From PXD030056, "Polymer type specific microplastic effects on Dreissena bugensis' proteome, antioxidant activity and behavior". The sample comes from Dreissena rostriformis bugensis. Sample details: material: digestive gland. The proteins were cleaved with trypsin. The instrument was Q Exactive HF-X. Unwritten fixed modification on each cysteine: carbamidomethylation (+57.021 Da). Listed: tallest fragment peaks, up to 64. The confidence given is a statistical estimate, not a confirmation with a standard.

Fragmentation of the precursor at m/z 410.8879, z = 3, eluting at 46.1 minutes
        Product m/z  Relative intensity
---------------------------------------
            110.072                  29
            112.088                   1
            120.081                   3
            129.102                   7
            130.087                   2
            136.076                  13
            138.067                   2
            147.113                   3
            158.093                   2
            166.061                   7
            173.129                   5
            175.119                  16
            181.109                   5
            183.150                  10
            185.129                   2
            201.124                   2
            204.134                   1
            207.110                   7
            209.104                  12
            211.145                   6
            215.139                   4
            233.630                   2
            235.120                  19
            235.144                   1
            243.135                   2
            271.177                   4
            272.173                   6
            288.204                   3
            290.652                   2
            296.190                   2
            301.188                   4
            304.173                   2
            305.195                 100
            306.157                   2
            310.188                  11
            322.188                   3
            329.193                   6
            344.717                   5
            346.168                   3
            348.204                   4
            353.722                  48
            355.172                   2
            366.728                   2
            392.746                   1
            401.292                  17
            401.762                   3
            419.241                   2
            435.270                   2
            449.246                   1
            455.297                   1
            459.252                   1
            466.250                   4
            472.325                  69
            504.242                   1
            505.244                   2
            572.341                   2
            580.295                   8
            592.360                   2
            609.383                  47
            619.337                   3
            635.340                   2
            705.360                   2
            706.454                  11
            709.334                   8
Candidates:
  AYVSTHIGTPGK [highly likely]
PTMs: none; Monoisotopic mass: 1229.6404 Da; Share of listed intensity explained: 13%; Cleavages seen: 6 of 11; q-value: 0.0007; Protein match: Eukaryotic translation initiation factor 3 subunit F (DPMN_113388, A0A9D4KHF3); Observed mass: 1229.642 Da; Order not shown by the fragments: A1-V3, S4-H6, G8-T9
Assigned peaks: Imm-H (110.072); y1-H2O (129.102); y1-NH3 (130.087); Imm-Y (136.076); y1 (147.113); y2 (204.134); a2 (207.110); y3 (301.188); y9(2+) (449.246); y5 (459.252); b5-H2O (504.242); y6 (572.341)